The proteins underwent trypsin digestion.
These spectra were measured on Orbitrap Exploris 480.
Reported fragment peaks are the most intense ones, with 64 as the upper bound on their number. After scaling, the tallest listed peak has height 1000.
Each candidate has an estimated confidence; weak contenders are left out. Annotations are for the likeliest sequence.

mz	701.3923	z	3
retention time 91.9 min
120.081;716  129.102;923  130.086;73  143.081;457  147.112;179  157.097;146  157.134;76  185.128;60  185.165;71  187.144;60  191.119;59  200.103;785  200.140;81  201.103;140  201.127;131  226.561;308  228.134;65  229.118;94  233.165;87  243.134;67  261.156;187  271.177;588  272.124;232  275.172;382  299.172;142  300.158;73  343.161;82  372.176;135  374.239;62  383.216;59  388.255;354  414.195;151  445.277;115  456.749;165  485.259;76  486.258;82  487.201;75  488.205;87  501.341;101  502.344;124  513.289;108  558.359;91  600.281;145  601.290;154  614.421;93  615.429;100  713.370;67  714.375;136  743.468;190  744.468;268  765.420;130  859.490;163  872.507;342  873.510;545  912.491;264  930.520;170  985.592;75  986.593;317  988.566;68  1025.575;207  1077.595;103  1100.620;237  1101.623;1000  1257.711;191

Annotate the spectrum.
mz,ion
147.112,y(1)+ +K
261.156,y(2)+ +N
374.239,y(3)+ +I
445.277,y(4)+ +A
558.359,y(5)+ +L
744.468,y(7)+ +SV
859.490,y(8)+ +D
930.520,y(9)+ +A
1077.595,y(10)+ +F
765.420,b(7)+
383.216,b(7)++
912.491,b(8)+ +F
456.749,b(8)++
1025.575,b(9)+ +L
513.289,b(9)++
129.102,y(1)-H2O+
130.086,y(1)-NH3+
714.375,b(13)-H2O++
120.081,F immonium

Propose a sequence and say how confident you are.
KGHEVTIFLFADSVLAINK
Match probability: 99%
Probable second peptide in the scan: AAGVDIEELIIGAK (2+, m/z 699.90): b(2)+ 143.081, b(3)+ 200.103, y(3)+ 275.172, b(4)+ 299.172, y(4)+ 388.255, b(5)+ 414.195, y(5)+ 501.341, y(6)+ 614.421, y(7)+ 743.468, y(8)+ 872.507, y(9)+ 985.592, y(10)+ 1100.620